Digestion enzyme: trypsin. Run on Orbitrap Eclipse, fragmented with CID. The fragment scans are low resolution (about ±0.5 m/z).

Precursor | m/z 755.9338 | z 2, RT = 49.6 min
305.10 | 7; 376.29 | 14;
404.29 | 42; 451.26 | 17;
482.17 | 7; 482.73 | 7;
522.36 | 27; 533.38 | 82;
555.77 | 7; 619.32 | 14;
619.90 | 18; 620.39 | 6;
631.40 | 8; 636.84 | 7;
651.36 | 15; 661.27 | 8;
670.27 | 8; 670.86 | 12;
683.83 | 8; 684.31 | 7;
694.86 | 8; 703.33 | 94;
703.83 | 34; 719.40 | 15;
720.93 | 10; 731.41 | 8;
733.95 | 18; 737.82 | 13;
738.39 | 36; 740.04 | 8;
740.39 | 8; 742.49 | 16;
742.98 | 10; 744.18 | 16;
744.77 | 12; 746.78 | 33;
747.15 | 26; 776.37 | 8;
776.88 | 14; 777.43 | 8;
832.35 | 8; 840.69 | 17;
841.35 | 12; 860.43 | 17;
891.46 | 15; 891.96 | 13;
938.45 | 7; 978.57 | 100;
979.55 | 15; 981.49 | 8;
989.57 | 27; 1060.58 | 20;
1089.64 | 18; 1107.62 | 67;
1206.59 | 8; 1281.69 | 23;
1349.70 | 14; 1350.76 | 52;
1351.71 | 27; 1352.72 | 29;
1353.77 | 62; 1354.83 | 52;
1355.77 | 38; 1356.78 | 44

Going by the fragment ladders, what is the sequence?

The precursor at m/z 755.9338, charge 2+, has a neutral mass of 1509.853 Da.

Starting from water plus a proton (19.018), the y series reads from the C-terminus:
y1 451.26: +432.24 = K(+304.21)
y2 522.36: +71.10 = A
y3 651.36: +129.00 = E
y? 978.57: +327.21 = an unassigned stretch
y? 1107.62: +129.05 = E
Delta mass, final y ion to intact peptide (MH+): 403.24 = V with the terminal +304.21

Start at 1.007 (a proton) and follow the b series from the N-terminus:
b1 404.29: +403.28 = V with the terminal +304.21
b2 533.38: +129.09 = E
b4 731.41: +198.03 = a gap that may be P + T, or V + V (this step gives no order)
b5 860.43: +129.02 = E
b6 989.57: +129.14 = E
b7 1060.58: +71.01 = A
From the final b ion to the full peptide (MH+, water subtracted): 432.27 = K(+304.21)

What the steps support is [TMTpro]-VE<198.03>EEAK[TMTpro]; they leave the rest open.

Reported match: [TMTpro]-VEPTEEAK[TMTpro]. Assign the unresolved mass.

198.03: PT, 198.100 by calculation
Its calculated mass is 1509.854 Da, and the precursor gives 1509.853.

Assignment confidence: very strong, 99%
Assigned peaks:
376.29: a1
404.29: b1
451.26: y1
522.36: y2
533.38: b2
651.36: y3
731.41: b4
746.78: prec-H2O^2+
860.43: b5
978.57: y6
979.55: y6 iso1
989.57: b6
1060.58: b7
1089.64: y7-H2O
1107.62: y7